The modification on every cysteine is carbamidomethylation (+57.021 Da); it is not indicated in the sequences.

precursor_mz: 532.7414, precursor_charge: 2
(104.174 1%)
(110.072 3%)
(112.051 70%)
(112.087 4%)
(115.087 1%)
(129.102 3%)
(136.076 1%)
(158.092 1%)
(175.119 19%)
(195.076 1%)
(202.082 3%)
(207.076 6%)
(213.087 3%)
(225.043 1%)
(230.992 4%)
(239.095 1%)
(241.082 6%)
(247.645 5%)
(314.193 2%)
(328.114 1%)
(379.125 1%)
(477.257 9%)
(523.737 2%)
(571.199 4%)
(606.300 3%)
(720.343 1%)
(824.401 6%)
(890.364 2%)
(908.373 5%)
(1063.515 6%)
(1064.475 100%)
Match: [Gln->pyro-Glu]-QESNEYRR
Confidence: confident
Also possible: nothing close
Monoisotopic mass: 1063.4683 Da | Bond coverage: 4 of 7 | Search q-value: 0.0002 | From protein: Vimentin (Vim, P20152) | Position in protein: 314-321 | Taxon: Mus musculus | Order not fixed by the main ion series: Q1-E2, N4-E5, Y6-R7
Annotation: precursor at 1064.475, y1 at 175.119, y3-NH3 at 477.257, b2 at 241.082, y6 at 824.401, b5 at 571.199, immonium R-NH3 at 112.087, a2 at 213.087, y4-NH3 at 606.300, y2-NH3 at 314.193, b7 at 890.364, precursor-H2O^2 at 523.737, immonium Y at 136.076, y1-NH3 at 158.092, y5-NH3 at 720.343, b3 at 328.114

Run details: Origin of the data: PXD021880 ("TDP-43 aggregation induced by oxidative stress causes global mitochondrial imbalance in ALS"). The sample derives from Mus musculus. The protease used was trypsin. Analysis was carried out on Q Exactive HF. Peaks come from MaxQuant's processed lists, in which most multiply charged fragments are given as 1+.